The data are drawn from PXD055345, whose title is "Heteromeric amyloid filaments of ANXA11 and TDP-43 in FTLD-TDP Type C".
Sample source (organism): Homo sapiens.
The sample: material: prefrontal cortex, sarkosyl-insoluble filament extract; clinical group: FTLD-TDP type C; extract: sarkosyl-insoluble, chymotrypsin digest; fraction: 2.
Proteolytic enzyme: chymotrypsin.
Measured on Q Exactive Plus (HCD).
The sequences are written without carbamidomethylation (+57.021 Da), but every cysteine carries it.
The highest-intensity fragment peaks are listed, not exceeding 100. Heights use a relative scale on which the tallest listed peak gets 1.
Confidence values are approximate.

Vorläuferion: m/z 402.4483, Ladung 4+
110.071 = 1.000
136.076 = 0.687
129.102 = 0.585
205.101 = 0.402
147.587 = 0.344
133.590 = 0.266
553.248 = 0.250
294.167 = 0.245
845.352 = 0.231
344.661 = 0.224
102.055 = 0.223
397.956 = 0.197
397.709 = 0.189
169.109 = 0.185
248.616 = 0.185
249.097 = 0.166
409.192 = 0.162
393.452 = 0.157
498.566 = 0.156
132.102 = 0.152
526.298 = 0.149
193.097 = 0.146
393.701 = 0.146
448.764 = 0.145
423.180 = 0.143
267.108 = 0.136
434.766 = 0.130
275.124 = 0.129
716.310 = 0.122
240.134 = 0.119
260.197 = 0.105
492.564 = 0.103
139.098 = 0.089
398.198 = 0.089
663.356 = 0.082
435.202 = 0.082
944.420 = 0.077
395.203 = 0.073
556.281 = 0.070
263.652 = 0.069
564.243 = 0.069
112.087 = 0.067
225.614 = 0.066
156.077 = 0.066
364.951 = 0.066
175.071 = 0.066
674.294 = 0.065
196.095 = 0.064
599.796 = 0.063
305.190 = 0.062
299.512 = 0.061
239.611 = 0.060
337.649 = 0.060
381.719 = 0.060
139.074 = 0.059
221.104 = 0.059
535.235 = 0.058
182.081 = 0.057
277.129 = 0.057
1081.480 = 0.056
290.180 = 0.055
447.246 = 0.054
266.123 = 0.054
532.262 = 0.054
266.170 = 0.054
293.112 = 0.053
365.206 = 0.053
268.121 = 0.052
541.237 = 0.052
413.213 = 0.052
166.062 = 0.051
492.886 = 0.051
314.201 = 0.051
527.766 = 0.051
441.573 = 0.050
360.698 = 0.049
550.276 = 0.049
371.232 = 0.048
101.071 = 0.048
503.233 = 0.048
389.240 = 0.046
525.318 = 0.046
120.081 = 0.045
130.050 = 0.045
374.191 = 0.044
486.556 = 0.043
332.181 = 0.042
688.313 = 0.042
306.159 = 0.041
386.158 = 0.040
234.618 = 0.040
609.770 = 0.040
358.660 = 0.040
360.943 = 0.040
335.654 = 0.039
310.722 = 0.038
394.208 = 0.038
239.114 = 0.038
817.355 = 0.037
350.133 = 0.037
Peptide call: RHDSGYEVHHQ(+0.98)KL
Probability correct: 0.99
Other possibilities: none close
Formula: C69H103N23O22
Monoisotopic mass: 1605.7648 Da
Error: -0.4 ppm
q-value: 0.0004
Protein match: Amyloid-beta precursor protein (APP, P05067)
Measured neutral mass: 1605.764 Da
Labelled peaks: 132.102 is y1 +L | 260.197 is y2 +K | 389.240 is y3 +Q(+0.98) | 526.298 is y4 +H | 263.652 is y4^2 | 663.356 is y5 +H | 332.181 is y5^2 | 381.719 is y6^2 +V | 527.766 is y8^2 +YE | 556.281 is y9^2 +G | 599.796 is y10^2 +S | 294.167 is b2 +RH | 147.587 is b2^2 | 409.192 is b3 +D | 205.101 is b3^2 | 248.616 is b4^2 +S | 553.248 is b5 +G | 277.129 is b5^2 | 716.310 is b6 +Y | 358.660 is b6^2 | 845.352 is b7 +E | 423.180 is b7^2 | 944.420 is b8 +V | 1081.480 is b9 +H | 609.770 is b10^2 +H | 674.294 is b11^2 +Q(+0.98) | 492.564 is b12^3 +K | 139.074 is b2-NH3^2 | 196.095 is b3-H2O^2 | 239.611 is b4-H2O^2 | 535.235 is b5-H2O | 268.121 is b5-H2O^2 | 266.170 is a2 | 688.313 is a6 | 817.355 is a7 | 239.114 is int(HQ(+0.98)-CO) | 267.108 is int(HQ(+0.98)) | 275.124 is int(HH) | 293.112 is int(YE) | 350.133 is int(GYE) | 374.191 is int(VHH) | 395.203 is int(HQ(+0.98)K) | 503.233 is int(EVHH) | 532.262 is int(HHQ(+0.98)K) | 102.055 is immonium E | 110.071 is immonium H | 112.087 is immonium R-NH3 | 136.076 is immonium Y